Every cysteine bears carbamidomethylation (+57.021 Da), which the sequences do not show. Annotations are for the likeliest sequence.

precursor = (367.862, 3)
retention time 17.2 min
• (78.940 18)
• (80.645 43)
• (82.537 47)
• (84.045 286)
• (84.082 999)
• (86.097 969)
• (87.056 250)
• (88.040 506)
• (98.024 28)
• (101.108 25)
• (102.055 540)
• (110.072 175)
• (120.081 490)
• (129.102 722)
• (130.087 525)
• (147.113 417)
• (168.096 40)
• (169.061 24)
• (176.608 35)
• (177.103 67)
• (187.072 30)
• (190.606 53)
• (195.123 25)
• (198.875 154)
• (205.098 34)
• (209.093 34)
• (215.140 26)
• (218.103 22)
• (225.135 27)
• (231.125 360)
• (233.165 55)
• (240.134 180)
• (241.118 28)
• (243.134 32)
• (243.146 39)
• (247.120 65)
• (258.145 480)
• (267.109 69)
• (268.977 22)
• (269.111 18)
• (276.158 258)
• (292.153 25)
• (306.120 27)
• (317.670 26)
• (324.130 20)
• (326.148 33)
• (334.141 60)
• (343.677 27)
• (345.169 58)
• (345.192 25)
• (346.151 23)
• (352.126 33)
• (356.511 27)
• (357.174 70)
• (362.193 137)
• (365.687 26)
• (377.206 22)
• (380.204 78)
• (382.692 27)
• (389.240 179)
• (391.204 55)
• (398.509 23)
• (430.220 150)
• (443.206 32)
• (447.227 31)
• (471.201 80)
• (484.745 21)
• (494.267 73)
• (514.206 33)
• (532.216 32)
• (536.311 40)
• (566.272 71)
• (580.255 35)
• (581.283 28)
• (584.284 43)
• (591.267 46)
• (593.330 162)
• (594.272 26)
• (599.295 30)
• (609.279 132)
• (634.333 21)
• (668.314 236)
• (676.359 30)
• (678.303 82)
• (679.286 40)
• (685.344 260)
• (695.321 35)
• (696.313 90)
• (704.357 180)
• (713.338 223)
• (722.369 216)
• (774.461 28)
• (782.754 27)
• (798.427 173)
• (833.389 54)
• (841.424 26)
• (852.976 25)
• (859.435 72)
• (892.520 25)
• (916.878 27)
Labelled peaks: 84.082 is imm K-NH3, 86.097 is imm L/I, 129.102 is y1-H2O, 102.055 is imm E, 130.087 is y1-NH3, 120.081 is imm F, 258.145 is y2-H2O, 147.113 is y1, 84.045 is imm E-H2O, 685.344 is a6, 276.158 is y2, 87.056 is a1, 713.338 is b6, 722.369 is y6, 704.357 is y6-H2O, 389.240 is y3, 110.072 is imm H, 593.330 is y5, 430.220 is y7++, 362.193 is b3-H2O, 696.313 is b6-NH3, 471.201 is int. HEGF, 380.204 is b3, 494.267 is y8++, 859.435 is y7, 566.272 is b5, 357.174 is b6++, 267.109 is int. HE, 177.103 is int. GF-CO, 334.141 is int. EGF, 190.606 is b3++, 536.311 is y4, 243.146 is b2, 695.321 is b6-H2O, 205.098 is int. GF, 243.134 is int. IE, 447.227 is int. EGFI, 187.072 is int. EG, 306.120 is int. HEG-H2O, 225.135 is b2-H2O, 841.424 is y7-H2O, 215.140 is int. IE-CO, 195.123 is y3++, 101.108 is imm K, 169.061 is int. EG-H2O, 324.130 is int. HEG
Possible identities:
- NKHEGFIEK: very high
Molecular formula: C49H76N14O15
Monoisotopic mass: 1100.5615 Da
Explained intensity: 73%
Bonds covered: 8 of 8
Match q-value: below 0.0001

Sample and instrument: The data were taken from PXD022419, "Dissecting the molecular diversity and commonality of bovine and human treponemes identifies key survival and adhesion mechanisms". Sample conditions: organism: Treponema phagedenis; material: cell pellet. Proteolysis: trypsin. The instrument used was Q Exactive.